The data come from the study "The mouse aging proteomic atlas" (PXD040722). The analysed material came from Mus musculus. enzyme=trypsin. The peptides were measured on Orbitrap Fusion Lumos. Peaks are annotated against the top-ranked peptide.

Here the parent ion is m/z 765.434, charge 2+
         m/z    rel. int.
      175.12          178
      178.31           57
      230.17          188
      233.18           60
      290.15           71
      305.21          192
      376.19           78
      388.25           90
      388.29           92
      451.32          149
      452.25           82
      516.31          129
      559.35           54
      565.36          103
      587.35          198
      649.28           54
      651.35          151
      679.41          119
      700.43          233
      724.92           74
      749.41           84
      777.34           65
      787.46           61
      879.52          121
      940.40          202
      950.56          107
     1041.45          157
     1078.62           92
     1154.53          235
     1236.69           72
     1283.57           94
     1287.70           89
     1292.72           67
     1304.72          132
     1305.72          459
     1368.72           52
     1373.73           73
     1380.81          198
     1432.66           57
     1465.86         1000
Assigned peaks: 305.21 = cleaved tag | 451.32 = y1 | 452.25 = b1 | 516.31 = b2-CH4SO | 565.36 = y2 | 587.35 = b3-CH4SO | 651.35 = b3 | 679.41 = y3 | 700.43 = b4-CH4SO | 749.41 = y4-NH3 | 787.46 = b5-CH4SO | 879.52 = y5 | 950.56 = y6 | 1078.62 = y7
Candidate: [TMTpro]-M[Oxidation]QAISNNK[TMTpro]
Reliability: high
Modified residues: a TMTpro tag on the N-terminus, oxidation on M1 and a TMTpro tag on K8; Molecular formula: C52[13C]14H114N14[15N]4O20S; Theoretical neutral mass: 1528.8529 Da; Explained intensity: 32%; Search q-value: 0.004; Protein: Myosin light chain 1/3, skeletal muscle isoform (Myl1, P05977); Residues: 111-118; Precursor neutral mass: 1528.853 Da; Order not shown by the fragments: I4-S5